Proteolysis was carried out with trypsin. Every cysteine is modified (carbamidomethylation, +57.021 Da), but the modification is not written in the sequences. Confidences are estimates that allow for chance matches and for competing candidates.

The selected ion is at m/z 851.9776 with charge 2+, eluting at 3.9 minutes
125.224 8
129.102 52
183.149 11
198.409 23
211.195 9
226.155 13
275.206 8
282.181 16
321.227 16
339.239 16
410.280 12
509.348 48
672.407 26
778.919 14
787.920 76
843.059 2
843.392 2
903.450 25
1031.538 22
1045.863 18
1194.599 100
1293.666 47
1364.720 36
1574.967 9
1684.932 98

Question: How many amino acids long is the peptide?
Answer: Its length is 15 residues.

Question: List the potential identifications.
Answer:
1. KPIAVYKDENGNVKK: confident

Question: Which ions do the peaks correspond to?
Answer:
- 1194.599: y10
- 787.920: y14 2+
- 129.102: y1-H2O
- 509.348: b5
- 1293.666: y11
- 1364.720: y12
- 672.407: b6
- 903.450: y8
- 1031.538: y9
- 321.227: b3-H2O
- 339.239: b3
- 282.181: int PIA
- 778.919: b14 2+
- 226.155: b2
- 410.280: b4
- 275.206: y2

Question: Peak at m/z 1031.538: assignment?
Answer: The signal at m/z 1031.538 is annotated y9: the last 9 residues (KDENGNVKK), charge 1+.

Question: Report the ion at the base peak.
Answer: You are looking at y10 at m/z 1194.599, which corresponds to the last 10 residues (YKDENGNVKK), charge 1+.

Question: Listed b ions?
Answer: b2, b3, b4, b5, b6 and b14.

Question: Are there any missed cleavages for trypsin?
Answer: The sequence shows 2: after K7 and K14.